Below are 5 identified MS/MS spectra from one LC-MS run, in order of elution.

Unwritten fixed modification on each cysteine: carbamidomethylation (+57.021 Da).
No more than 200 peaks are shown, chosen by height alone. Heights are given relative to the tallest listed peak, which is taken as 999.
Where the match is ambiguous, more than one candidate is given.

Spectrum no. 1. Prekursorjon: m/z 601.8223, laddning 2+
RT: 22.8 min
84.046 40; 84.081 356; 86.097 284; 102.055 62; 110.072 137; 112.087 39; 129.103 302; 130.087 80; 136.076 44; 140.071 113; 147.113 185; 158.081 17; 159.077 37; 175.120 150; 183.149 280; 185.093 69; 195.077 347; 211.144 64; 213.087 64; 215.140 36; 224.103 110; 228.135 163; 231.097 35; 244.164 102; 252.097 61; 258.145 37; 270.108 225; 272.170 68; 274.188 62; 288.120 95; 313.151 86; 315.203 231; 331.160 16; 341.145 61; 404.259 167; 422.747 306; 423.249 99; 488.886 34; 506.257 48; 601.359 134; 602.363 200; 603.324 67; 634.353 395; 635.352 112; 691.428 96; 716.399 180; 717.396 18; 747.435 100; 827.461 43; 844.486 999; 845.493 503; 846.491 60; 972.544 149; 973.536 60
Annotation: 147.113 (y1 +K) | 404.259 (y3 +TR) | 634.353 (y5 +TE) | 747.435 (y6 +I) | 844.486 (y7 +P) | 422.747 (y7(2+)) | 972.544 (y9 +GA) | 231.097 (b2 +ET) | 288.120 (b3 +G) | 129.103 (y1-H2O) | 130.087 (y1-NH3) | 827.461 (y7-NH3) | 213.087 (b2-H2O) | 270.108 (b3-H2O) | 341.145 (b4-H2O) | 102.055 (a1) | 159.077 (TG internal) | 183.149 (PI-CO internal) | 211.144 (PI internal) | 215.140 (IT internal) | 84.046 (E-H2O immonium) | 84.081 (K-NH3 immonium) | 86.097 (L/I immonium) | 112.087 (R-NH3 immonium) | 423.249 (y7(2+) M+1) | 635.352 (y5 M+1) | 845.493 (y7 M+1) | 846.491 (y7 M+2)
Putative peptide: ETGAPITETRK - firm, 99%
Cleavages seen: 7 of 10
Neutral mass: 1201.630 Da
Residues the ladder does not order: E1-T2, T7-E8, T9-R10

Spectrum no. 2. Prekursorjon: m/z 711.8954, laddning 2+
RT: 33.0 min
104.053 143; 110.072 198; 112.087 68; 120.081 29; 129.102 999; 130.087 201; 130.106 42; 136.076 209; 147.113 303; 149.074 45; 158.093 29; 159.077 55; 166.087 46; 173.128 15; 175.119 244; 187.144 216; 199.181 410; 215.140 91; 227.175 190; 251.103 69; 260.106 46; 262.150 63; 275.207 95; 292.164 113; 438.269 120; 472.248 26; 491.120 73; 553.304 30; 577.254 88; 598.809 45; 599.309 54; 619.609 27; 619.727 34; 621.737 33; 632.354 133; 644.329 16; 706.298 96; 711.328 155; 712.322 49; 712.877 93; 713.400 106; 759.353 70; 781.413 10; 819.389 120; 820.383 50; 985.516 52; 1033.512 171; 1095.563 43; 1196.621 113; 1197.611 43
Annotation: 147.113 (y1 +K) | 275.207 (y2 +K) | 438.269 (y3 +Y) | 553.304 (y4 +D) | 781.413 (y6 +DI) | 1095.563 (y9 +GEK) | 1196.621 (y10 +T) | 598.809 (y10(2+)) | 227.175 (b2 +LL) | 985.516 (b9) | 129.102 (y1-H2O) | 130.087 (y1-NH3) | 199.181 (a2) | 136.076 (Y immonium) | 130.106 (y1-H2O M+1) | 599.309 (y10(2+) M+1)
Putative peptide: LLTGEKDIDYKK - firm, 99%
Cleavages seen: 7 of 11
Neutral mass: 1421.776 Da
Residues the ladder does not order: G4-K6, D7-I8

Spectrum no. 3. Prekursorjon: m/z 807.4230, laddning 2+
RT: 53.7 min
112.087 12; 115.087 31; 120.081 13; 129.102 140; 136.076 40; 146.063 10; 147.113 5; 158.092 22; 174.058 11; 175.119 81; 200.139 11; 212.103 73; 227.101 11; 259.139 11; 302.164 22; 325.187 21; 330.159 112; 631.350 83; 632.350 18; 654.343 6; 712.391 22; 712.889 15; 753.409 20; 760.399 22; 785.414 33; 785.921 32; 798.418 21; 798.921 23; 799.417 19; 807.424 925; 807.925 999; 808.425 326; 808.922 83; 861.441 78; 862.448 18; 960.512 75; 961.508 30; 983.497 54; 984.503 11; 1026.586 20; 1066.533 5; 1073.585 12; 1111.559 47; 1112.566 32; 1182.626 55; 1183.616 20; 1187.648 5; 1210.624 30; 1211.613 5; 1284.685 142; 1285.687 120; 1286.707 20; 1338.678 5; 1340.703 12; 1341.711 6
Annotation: 175.119 (y1 +R) | 631.350 (y6) | 760.399 (y7 +E) | 861.441 (y8 +T) | 960.512 (y9 +V) | 1073.585 (y10 +I) | 1187.648 (y11 +N) | 1284.685 (y12 +P) | 174.058 (b1 +[+42.0106]-M) | 330.159 (b2 +R) | 654.343 (b5 +PNI) | 753.409 (b6 +V) | 983.497 (b8 +TE) | 1111.559 (b10 +AG) | 1210.624 (b11 +V) | 1338.678 (b12 +Q) | 158.092 (y1-NH3) | 259.139 (y2-NH3) | 712.391 (y13-NH3(2+)) | 146.063 (a1) | 302.164 (a2) | 1182.626 (a11) | 798.418 (precursor-H2O(2+)) | 798.921 (precursor-NH3(2+)) | 807.424 (precursor(2+)) | 212.103 (PN internal) | 325.187 (PNI internal) | 112.087 (R-NH3 immonium) | 632.350 (y6 M+1) | 712.889 (y13-NH3(2+) M+1) | 799.417 (precursor-NH3(2+) M+1) | 807.925 (precursor(2+) M+1) | 808.425 (precursor(2+) M+2) | 808.922 (precursor(2+) M+3) | 862.448 (y8 M+1) | 961.508 (y9 M+1) | 984.503 (b8 M+1) | 1112.566 (b10 M+1) | 1285.687 (y12 M+1)
Putative peptide: [+42.0106]-MRPNIVTEAGVQTR - firm, 99%
Cleavages seen: 12 of 13
Neutral mass: 1612.831 Da
Residues the ladder does not order: A9-G10

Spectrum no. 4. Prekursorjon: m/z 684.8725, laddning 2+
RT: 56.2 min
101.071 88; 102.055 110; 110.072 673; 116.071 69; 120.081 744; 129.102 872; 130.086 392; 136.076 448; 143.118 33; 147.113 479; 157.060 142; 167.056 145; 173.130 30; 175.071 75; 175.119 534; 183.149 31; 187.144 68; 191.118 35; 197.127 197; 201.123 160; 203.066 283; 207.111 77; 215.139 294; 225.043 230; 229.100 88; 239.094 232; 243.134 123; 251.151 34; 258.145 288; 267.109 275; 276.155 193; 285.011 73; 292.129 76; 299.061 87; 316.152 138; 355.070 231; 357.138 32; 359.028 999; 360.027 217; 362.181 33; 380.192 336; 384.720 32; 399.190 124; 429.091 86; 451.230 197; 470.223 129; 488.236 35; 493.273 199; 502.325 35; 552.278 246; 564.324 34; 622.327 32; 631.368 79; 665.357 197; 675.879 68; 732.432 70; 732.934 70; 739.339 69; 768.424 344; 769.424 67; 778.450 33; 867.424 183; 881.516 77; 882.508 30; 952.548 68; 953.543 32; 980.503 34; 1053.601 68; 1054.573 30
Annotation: 147.113 (y1 +K) | 276.155 (y2 +E) | 502.325 (y4 +II) | 631.368 (y5 +E) | 768.424 (y6 +H) | 384.720 (y6(2+)) | 881.516 (y7 +I) | 952.548 (y8 +A) | 1053.601 (y9 +T) | 203.066 (b2 +SD) | 316.152 (b3 +L) | 488.236 (b5 +TA) | 867.424 (b8 +IHE) | 980.503 (b9 +I) | 129.102 (y1-H2O) | 130.086 (y1-NH3) | 258.145 (y2-H2O) | 399.190 (b4-H2O) | 470.223 (b5-H2O) | 175.071 (a2) | 675.879 (precursor-H2O(2+)) | 362.181 (IHE-H2O internal) | 380.192 (IHE internal) | 451.230 (AIHE internal) | 102.055 (E immonium) | 110.072 (H immonium) | 769.424 (y6 M+1) | 953.543 (y8 M+1)
Putative peptide: SDLTAIHEIIEK - firm, 99%
Cleavages seen: 10 of 11
Neutral mass: 1367.730 Da
Residues the ladder does not order: S1-D2

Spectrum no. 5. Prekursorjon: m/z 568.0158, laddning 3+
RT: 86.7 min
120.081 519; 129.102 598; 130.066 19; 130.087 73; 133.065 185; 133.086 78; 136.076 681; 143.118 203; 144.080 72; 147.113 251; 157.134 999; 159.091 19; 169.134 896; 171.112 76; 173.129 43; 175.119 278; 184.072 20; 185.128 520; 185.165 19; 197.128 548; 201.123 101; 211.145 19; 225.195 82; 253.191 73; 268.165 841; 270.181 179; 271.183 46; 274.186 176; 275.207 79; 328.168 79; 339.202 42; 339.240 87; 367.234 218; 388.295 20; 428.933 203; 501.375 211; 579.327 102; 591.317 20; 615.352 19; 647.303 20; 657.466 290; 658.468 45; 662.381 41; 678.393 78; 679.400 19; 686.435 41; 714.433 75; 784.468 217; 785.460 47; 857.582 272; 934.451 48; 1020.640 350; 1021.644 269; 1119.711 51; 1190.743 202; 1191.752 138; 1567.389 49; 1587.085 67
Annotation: 147.113 (y1 +K) | 275.207 (y2 +K) | 388.295 (y3 +L) | 501.375 (y4 +L) | 657.466 (y6 +GV) | 857.582 (y8 +SI) | 1020.640 (y9 +Y) | 1119.711 (y10 +V) | 1190.743 (y11 +A) | 185.128 (b2 +AL) | 129.102 (y1-H2O) | 130.087 (y1-NH3) | 157.134 (a2) | 268.165 (PVA internal) | 270.181 (VAV internal) | 328.168 (MPV internal) | 367.234 (PVAV internal) | 136.076 (Y immonium) | 271.183 (VAV internal M+1) | 658.468 (y6 M+1) | 1021.644 (y9 M+1) | 1191.752 (y11 M+1)
Putative peptide: ALMPVAVYSIGVLLKK - firm, 99%
Cleavages seen: 10 of 15
Neutral mass: 1701.026 Da
Residues the ladder does not order: A1-L2, M3-V5, S9-I10, G11-V12

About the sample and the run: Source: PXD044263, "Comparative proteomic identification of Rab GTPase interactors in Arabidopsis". Derived from Arabidopsis thaliana. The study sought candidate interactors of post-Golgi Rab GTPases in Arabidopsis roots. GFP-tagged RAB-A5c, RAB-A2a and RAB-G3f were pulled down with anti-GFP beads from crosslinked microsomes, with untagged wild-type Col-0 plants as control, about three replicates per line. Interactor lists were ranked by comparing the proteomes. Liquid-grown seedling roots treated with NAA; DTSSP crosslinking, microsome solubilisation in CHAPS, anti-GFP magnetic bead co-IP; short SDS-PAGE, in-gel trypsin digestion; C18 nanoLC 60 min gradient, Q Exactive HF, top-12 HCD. The sample: strain: Col-0; material: roots; treatment: naphthyl acetic acid; dose: 5 µM; time: 3 days after treatment (17 days growth); medium: 0.3x Murashige and Skoog, 1% sucrose, liquid; extract: anti-GFP co-immunoprecipitation of crosslinked microsomes. Cleaved with trypsin.